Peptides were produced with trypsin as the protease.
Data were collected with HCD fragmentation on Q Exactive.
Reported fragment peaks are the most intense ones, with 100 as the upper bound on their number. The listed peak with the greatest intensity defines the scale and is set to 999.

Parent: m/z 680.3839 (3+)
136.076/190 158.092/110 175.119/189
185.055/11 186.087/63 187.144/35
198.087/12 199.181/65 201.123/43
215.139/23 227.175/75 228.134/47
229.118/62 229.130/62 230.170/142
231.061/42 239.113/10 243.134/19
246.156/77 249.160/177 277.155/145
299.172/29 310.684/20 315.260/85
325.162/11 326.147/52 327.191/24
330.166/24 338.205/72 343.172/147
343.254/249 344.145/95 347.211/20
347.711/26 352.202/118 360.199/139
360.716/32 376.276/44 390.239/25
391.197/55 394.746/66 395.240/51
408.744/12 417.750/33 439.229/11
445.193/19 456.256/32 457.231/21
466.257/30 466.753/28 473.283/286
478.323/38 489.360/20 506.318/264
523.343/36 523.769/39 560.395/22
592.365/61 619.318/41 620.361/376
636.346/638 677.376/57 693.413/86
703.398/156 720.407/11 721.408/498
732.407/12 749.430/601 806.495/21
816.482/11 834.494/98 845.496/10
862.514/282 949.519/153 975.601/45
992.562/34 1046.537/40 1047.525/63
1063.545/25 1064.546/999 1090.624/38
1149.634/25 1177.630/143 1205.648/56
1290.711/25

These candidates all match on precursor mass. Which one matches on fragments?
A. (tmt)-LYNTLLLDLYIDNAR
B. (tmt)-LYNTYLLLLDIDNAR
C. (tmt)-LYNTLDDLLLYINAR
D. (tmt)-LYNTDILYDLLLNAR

The peptide is (tmt)-LYNTLDDLLLYINAR (C).

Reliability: 0.99
Fragment matches: 136.076 -> imm Y, 158.092 -> y1-17, 175.119 -> y1, 186.087 -> internal NA, 187.144 -> internal TL-28, 199.181 -> internal LL-28, 201.123 -> internal LD-28, 215.139 -> internal TL, 227.175 -> internal LL, 228.134 -> internal IN, 229.118 -> internal LD, 229.130 -> y2-17, 230.170 -> intact tag, 231.061 -> internal DD, 246.156 -> y2, 249.160 -> internal LY-28, 277.155 -> internal LY, 299.172 -> internal INA, 315.260 -> a1, 330.166 -> internal TLD, 343.172 -> y3-17, 343.254 -> b1, 344.145 -> internal LDD, 360.199 -> y3, 390.239 -> internal LLY, 391.197 -> internal YIN, 445.193 -> internal TLDD, 456.256 -> y4-17, 457.231 -> internal LDDL, 473.283 -> y4, 478.323 -> a2, 506.318 -> b2, 592.365 -> a3, 619.318 -> y5-17, 620.361 -> b3, 636.346 -> y5, 693.413 -> a4, 703.398 -> b4-18, 721.408 -> b4, 732.407 -> y6-17, 749.430 -> y6, 806.495 -> a5, 816.482 -> b5-18, 834.494 -> b5, 862.514 -> y7, 949.519 -> b6, 975.601 -> y8, 1046.537 -> b7-18, 1047.525 -> b7-17, 1064.546 -> b7, 1090.624 -> y9, 1149.634 -> a8, 1177.630 -> b8, 1205.648 -> y10, 1290.711 -> b9